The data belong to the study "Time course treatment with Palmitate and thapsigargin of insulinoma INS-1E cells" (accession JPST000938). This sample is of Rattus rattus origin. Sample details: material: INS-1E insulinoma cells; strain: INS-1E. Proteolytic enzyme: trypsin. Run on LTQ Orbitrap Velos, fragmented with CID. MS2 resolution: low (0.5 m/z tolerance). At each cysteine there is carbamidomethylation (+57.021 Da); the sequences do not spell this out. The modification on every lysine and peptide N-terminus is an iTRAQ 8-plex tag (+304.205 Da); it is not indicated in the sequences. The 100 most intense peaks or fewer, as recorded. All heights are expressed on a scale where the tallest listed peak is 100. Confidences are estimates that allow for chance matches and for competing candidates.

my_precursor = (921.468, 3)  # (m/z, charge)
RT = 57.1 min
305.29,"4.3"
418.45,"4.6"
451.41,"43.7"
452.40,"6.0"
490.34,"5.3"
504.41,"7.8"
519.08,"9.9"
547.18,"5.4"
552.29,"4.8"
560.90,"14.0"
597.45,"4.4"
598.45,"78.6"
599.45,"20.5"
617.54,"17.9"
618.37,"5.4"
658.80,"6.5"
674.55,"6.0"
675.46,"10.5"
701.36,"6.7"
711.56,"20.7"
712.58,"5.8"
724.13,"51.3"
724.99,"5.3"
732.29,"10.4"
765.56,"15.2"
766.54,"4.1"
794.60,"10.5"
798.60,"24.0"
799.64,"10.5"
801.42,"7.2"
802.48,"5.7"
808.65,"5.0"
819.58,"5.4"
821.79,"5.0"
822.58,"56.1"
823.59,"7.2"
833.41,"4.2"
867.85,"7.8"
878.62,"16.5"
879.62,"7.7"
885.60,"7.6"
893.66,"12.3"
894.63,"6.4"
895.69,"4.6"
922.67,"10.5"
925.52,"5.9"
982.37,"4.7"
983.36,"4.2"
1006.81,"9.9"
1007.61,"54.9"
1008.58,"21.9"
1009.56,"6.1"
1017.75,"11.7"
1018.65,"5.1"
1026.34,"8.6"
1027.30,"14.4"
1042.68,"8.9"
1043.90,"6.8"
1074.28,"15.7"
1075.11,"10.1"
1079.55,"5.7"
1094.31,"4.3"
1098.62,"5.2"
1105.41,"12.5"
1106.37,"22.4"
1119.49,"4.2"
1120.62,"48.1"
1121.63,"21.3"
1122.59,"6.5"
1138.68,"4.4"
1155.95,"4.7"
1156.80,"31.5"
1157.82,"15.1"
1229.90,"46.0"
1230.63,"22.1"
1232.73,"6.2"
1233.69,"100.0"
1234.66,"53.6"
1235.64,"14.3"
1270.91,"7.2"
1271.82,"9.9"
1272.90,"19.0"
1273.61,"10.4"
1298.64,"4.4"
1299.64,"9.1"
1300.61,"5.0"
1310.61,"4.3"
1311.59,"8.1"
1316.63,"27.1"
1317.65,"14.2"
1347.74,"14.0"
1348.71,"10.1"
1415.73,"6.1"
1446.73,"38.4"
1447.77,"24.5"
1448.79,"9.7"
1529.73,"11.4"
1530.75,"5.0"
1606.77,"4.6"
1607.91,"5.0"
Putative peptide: GQCDLELINVCNEN(deam)SLFK
Probability correct: 0.80
Other contenders: GQCDLELINVCN(deam)ENSLFK, 0.15
From protein: Clathrin heavy chain 1 (Cltc, P11442)
Location: 924-941
Peak identities, assuming the first:
451.41 y1
452.40 y1 iso1
490.34 b2
560.90 b7++
598.45 y2
599.45 y2 iso1
617.54 b8++
674.55 b9++
711.56 y3
712.58 y3 iso1
724.13 b10++
765.56 y10++ or b4
798.60 y4
799.64 y4 iso1
878.62 y12++ or b5
925.52 b13++
1007.61 b6
1008.58 b6 iso1
1017.75 b15-H2O++
1042.68 y6
1074.28 b16-H2O++
1120.62 b7
1121.63 b7 iso1
1138.68 y7-H2O
1156.80 b17++ or y7
1233.69 b8
1234.66 b8 iso1
1298.64 y8-H2O
1299.64 y8-NH3
1300.61 y8-NH3 iso1
1316.63 y8
1317.65 y8 iso1
1347.74 b9
1348.71 b9 iso1
1415.73 y9
1446.73 b10
1447.77 b10 iso1
1529.73 y10
1530.75 y10 iso1
1606.77 b11
1607.91 b11 iso1